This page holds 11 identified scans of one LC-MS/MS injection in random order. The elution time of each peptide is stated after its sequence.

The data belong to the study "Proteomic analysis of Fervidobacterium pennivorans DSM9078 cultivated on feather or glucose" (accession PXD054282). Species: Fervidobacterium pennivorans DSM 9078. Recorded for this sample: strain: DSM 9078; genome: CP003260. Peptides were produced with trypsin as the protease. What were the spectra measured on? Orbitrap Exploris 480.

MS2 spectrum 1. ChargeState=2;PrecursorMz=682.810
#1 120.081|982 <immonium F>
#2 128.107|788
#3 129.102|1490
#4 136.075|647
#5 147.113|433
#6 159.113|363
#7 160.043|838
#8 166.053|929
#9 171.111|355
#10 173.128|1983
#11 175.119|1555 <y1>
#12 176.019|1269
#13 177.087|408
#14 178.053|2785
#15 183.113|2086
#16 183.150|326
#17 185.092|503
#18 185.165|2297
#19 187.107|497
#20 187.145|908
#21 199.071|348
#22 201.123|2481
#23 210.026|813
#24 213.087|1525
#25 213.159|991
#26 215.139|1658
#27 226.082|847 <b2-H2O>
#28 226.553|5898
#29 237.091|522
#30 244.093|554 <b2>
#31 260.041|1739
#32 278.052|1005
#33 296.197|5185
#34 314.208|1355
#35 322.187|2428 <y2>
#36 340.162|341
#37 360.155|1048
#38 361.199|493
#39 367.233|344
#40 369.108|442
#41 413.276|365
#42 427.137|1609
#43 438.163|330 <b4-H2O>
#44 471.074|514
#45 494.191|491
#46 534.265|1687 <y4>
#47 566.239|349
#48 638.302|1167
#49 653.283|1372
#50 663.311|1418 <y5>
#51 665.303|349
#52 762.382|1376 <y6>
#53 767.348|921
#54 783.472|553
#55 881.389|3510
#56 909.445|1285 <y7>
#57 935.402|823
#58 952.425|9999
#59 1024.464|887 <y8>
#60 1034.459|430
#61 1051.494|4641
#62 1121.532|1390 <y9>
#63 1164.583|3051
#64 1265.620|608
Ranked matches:
  ENPDFVEPDFR, probability 99%
Another precursor seems to contribute: VTLVANENYWR [z=2] - b2 201.12, b3 314.21, y2 361.20, b4 413.28, y4 638.30, y5 767.35, y6 881.39, y7 952.43, y8 1051.49, y9 1164.58, y10 1265.62
RT (min): 63.3

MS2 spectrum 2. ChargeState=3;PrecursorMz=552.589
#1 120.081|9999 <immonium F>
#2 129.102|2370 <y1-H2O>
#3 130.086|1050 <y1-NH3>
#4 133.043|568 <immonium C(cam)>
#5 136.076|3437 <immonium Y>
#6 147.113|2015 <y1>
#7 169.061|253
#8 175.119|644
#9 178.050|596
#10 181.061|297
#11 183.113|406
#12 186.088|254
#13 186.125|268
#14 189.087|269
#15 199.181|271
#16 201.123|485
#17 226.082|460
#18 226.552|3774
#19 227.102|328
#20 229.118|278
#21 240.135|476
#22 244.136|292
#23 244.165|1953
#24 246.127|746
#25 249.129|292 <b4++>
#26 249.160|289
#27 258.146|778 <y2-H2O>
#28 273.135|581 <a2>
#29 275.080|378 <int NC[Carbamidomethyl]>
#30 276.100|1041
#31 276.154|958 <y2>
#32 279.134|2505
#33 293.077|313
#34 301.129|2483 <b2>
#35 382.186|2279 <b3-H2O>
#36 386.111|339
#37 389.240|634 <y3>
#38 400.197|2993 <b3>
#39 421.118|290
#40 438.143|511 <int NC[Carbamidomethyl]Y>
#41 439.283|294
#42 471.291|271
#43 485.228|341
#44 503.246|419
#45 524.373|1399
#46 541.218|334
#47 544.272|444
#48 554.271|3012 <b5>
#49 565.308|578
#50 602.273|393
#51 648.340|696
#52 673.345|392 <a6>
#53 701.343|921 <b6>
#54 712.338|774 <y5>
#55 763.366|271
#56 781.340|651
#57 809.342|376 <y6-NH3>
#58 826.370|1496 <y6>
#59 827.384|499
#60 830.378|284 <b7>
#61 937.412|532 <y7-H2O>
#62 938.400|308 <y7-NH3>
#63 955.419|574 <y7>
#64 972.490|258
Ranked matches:
  HYVPGFENC[Carbamidomethyl]YIEK, probability 99%
RT (min): 49.8

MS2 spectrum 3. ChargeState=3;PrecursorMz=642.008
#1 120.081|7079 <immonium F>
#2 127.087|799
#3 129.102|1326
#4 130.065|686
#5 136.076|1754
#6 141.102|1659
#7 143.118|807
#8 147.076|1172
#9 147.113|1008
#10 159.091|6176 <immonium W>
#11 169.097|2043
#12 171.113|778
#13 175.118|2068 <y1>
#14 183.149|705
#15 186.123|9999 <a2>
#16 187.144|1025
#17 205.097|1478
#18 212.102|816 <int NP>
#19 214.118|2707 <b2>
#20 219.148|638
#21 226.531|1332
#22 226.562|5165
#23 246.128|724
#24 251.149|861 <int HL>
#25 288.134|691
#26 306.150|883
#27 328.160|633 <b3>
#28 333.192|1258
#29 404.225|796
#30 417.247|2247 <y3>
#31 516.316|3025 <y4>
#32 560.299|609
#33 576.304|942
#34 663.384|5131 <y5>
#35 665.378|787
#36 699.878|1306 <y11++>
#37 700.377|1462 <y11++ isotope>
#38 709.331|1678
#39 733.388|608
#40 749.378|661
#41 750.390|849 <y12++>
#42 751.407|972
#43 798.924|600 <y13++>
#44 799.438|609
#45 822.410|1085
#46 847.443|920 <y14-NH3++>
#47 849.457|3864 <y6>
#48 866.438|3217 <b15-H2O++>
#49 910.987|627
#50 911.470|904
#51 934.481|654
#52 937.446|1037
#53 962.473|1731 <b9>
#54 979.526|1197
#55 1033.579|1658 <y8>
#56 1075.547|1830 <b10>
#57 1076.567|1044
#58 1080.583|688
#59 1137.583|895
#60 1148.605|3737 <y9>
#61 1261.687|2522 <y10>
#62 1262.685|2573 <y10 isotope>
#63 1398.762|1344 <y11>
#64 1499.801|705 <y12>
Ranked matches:
  NVNPTHLDALWFVLER, probability 99%
Another precursor seems to contribute: FGTIDSFLAWK [z=2] - y1 147.11, b2 205.10, y2 333.19, y3 404.23, y6 751.41, y8 979.53, y10 1137.58
RT (min): 95.5

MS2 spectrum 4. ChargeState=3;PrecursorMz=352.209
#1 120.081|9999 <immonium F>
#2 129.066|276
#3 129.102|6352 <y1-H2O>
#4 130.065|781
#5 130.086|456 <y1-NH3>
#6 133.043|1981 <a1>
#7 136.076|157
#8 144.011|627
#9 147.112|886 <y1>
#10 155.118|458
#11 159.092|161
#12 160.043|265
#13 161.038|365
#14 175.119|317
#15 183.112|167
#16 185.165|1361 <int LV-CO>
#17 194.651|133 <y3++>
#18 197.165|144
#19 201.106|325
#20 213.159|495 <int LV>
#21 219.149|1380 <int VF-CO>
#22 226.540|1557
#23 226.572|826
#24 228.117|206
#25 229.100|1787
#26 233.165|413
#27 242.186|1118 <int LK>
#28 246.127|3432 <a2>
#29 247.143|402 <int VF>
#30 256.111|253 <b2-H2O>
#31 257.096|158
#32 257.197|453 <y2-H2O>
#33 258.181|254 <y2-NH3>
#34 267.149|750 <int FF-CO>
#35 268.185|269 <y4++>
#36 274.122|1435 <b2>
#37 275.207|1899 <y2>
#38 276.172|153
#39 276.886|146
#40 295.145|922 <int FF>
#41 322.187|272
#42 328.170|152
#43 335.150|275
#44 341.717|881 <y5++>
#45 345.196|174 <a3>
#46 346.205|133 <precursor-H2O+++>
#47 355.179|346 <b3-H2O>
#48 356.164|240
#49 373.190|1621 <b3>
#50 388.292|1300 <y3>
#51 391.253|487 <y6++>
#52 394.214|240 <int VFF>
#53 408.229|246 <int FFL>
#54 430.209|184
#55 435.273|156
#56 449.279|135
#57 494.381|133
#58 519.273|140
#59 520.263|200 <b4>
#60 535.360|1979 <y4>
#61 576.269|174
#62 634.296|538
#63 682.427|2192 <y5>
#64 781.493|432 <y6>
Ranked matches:
  C[Carbamidomethyl]LVFFLKK, probability 99%
RT (min): 63.1

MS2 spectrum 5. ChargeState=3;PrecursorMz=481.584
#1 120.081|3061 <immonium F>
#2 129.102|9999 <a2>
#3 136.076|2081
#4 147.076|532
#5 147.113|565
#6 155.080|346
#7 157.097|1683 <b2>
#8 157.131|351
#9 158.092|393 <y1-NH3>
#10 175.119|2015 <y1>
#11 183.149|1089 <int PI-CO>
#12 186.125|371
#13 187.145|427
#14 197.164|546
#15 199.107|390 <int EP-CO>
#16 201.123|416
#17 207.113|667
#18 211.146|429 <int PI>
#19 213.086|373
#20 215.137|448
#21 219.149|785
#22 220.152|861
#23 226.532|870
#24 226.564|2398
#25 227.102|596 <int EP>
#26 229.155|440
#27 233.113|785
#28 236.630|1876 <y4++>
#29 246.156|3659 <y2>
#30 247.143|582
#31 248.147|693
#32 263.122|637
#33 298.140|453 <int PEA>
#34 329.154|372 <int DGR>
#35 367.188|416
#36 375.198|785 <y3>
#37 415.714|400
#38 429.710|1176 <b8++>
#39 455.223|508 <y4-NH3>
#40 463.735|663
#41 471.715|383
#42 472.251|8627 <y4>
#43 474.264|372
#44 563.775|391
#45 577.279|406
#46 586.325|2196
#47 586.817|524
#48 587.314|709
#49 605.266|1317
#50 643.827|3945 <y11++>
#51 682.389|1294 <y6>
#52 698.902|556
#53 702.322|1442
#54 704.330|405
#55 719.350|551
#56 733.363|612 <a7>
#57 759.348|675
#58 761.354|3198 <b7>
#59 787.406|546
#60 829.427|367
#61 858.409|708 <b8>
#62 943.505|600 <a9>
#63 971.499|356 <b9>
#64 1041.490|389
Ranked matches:
  GVDGRFEPIPEAR, probability 99%
RT (min): 44.5

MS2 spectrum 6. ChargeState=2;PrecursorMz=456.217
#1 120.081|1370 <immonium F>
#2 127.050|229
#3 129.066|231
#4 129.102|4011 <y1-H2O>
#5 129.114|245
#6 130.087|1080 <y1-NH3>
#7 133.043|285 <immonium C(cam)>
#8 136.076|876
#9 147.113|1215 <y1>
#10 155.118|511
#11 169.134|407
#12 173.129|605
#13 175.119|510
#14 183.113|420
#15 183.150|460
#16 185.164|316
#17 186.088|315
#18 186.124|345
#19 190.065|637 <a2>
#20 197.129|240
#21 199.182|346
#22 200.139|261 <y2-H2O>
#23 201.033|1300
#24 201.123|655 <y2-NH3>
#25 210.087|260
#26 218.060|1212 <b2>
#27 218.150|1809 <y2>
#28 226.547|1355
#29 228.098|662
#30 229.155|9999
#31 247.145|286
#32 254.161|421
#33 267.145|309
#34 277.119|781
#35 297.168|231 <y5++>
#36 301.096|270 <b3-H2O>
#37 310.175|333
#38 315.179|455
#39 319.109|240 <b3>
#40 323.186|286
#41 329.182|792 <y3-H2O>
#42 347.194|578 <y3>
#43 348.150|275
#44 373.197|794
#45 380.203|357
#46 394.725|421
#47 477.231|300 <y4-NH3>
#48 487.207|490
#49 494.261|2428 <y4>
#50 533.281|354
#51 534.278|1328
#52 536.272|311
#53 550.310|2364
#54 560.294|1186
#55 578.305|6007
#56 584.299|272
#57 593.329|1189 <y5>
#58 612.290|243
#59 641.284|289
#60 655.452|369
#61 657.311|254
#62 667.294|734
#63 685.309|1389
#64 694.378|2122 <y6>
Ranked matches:
  GC[Carbamidomethyl]TVFEAK, probability 99%
RT (min): 27.0

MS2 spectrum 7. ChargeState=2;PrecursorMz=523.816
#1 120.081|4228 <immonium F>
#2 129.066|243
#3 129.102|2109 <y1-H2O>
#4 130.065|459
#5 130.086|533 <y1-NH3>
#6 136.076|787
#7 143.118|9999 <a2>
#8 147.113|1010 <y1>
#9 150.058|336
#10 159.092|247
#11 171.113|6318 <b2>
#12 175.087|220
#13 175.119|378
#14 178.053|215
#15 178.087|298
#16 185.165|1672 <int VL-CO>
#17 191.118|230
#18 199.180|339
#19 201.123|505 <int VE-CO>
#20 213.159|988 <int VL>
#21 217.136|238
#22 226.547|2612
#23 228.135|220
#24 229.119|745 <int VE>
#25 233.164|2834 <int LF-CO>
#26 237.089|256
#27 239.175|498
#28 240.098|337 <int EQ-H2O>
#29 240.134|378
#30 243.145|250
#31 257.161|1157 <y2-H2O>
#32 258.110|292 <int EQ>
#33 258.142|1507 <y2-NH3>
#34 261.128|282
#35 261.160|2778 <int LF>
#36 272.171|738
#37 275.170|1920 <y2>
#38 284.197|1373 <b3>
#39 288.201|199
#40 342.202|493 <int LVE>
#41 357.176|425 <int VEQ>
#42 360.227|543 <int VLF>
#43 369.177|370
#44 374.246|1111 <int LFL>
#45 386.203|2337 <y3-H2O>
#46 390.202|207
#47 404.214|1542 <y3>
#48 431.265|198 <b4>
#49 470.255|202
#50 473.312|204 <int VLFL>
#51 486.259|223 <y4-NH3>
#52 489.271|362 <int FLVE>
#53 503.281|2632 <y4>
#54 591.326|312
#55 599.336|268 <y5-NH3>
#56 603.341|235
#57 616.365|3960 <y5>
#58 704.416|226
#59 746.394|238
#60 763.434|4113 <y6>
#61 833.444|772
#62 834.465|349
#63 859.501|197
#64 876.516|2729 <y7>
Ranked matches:
  AVLFLVEQK, probability 99%
RT (min): 69.2

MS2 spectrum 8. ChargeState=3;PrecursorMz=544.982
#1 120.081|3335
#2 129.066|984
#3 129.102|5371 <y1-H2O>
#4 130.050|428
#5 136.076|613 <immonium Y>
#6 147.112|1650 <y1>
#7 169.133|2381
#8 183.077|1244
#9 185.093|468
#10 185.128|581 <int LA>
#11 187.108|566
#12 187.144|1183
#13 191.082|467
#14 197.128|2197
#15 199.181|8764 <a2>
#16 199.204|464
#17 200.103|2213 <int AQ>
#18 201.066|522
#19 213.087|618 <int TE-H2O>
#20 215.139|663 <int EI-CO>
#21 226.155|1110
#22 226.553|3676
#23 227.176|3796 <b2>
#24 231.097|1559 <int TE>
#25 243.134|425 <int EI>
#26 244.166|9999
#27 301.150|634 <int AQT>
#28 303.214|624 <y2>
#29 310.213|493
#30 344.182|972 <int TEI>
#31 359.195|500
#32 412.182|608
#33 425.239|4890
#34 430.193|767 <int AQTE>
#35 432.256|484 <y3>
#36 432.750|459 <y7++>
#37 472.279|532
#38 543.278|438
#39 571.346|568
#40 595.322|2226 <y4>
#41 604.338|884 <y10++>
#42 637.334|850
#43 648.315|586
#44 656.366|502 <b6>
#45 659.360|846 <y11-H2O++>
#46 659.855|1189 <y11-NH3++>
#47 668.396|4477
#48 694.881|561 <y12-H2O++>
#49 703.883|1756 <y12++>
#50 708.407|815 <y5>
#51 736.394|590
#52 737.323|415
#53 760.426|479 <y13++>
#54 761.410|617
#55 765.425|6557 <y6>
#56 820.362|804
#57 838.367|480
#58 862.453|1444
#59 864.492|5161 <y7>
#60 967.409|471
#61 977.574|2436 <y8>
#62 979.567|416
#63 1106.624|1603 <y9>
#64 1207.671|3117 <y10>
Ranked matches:
  ILAQTEIVGLYERK, probability 99%
RT (min): 63.0

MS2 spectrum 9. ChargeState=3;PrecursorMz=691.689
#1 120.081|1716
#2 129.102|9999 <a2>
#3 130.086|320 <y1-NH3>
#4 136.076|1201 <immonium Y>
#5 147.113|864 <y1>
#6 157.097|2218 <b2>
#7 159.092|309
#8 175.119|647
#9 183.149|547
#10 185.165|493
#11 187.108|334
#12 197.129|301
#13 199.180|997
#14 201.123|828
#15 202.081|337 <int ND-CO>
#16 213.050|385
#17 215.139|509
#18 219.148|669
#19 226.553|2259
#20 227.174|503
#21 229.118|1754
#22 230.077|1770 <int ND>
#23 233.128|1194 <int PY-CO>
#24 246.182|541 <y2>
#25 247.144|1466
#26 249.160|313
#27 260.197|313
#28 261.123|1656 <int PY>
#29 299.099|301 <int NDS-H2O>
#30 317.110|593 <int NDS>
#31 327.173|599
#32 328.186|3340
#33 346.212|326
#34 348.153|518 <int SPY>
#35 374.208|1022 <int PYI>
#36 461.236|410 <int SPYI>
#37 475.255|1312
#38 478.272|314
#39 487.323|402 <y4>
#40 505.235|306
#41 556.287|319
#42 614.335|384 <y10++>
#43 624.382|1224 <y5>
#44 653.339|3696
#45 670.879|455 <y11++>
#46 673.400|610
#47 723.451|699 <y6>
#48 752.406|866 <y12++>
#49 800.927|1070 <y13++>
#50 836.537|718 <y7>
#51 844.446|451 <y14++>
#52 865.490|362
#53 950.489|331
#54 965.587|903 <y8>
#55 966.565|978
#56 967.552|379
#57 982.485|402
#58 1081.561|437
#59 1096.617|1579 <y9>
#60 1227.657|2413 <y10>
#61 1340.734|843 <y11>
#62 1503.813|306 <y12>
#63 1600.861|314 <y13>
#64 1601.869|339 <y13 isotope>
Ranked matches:
  GVNDSPYIMMELVHQLVK, probability 99%
RT (min): 99.0

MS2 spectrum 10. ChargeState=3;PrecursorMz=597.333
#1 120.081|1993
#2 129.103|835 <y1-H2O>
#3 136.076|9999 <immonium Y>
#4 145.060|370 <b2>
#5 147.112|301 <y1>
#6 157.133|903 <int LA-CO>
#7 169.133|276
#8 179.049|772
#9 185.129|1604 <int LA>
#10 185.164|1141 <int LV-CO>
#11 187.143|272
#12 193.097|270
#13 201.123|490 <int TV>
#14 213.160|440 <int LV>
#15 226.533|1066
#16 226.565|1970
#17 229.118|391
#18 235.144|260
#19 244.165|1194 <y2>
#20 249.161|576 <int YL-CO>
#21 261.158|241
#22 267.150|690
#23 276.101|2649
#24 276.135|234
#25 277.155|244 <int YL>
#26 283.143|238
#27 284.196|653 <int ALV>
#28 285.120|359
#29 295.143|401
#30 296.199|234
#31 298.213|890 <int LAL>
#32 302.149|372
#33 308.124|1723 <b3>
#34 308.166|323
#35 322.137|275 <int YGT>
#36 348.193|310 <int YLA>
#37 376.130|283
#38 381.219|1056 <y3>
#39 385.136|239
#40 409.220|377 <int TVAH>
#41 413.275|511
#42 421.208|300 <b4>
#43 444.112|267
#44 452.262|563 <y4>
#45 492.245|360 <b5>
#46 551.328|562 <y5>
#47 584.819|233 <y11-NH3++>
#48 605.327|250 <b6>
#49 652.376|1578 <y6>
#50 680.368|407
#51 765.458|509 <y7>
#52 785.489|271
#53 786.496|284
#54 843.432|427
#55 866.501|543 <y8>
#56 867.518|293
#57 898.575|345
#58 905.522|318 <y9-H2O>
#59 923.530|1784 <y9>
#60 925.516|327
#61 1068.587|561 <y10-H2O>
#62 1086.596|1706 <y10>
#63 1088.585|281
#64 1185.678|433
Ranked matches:
  SGYLALVYGTLTVAHPK, probability 99%
RT (min): 84.7

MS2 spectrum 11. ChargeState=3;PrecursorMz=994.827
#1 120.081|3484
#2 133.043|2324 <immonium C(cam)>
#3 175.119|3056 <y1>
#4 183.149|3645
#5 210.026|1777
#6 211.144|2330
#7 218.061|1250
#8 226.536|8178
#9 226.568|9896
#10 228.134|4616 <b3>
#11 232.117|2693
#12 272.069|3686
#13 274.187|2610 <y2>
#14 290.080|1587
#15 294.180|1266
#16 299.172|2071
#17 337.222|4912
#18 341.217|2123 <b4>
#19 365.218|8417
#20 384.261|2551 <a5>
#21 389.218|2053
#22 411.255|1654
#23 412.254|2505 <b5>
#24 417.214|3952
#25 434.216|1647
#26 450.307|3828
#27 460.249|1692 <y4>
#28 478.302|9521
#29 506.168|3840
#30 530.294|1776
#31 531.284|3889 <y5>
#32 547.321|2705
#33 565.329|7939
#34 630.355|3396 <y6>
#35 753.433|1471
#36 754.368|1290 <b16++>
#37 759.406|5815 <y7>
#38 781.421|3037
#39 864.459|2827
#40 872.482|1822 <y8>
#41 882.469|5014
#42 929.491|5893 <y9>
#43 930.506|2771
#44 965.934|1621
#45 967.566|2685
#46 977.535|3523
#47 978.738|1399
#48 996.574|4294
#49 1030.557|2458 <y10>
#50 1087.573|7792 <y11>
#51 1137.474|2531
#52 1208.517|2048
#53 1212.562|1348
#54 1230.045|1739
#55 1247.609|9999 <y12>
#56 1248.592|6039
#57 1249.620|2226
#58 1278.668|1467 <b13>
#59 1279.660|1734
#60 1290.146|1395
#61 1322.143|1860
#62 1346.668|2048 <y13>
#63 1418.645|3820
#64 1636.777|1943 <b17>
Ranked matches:
  GGLLALGDLHALM[Oxidation]GDGEVC[Carbamidomethyl]GTGIEVAGEVR, probability 99%
RT (min): 91.2